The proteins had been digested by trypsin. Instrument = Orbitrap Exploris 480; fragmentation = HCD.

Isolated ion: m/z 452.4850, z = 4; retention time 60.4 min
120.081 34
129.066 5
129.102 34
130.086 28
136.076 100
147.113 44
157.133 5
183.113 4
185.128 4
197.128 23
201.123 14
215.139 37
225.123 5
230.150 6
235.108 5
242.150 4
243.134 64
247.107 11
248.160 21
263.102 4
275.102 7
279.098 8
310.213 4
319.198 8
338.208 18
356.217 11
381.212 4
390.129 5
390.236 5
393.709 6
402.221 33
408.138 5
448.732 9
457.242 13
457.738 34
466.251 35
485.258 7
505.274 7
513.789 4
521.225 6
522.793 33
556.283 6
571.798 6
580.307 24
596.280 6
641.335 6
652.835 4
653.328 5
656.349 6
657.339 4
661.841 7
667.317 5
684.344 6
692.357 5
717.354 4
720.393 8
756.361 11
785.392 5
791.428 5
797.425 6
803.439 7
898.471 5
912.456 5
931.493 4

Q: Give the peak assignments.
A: y1 +K 147.113; y2 +T 248.160; y3 +A 319.198; y4 +A 390.236; y7 +QRE 803.439; y7^2+ 402.221; y8 +Q 931.493; y8^2+ 466.251; y9^2+ +L 522.793; y10^2+ +D 580.307; y11^2+ +Y 661.841; b2 +EL 243.134; b3 +L 356.217; b4 +E 485.258; y1-H2O 129.102; y1-NH3 130.086; y2-H2O 230.150; y7-NH3^2+ 393.709; y8-H2O^2+ 457.242; y8-NH3^2+ 457.738; y9-H2O^2+ 513.789; y10-NH3^2+ 571.798; y11-H2O^2+ 652.835; y11-NH3^2+ 653.328; y12-H2O^2+ 717.354; b2-H2O 225.123; b3-H2O 338.208; a2 215.139; LQ internal 242.150; YD internal 279.098; EYD-H2O internal 390.129; EYD internal 408.138; LEYD internal 521.225; Imm-Y 136.076

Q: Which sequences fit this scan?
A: ELLEYDLQQREAATK - 0.99

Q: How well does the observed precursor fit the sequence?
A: The mass error is -2.8 ppm, as the calculated m/z is 452.4863.

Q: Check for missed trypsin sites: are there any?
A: missed=1; after R10.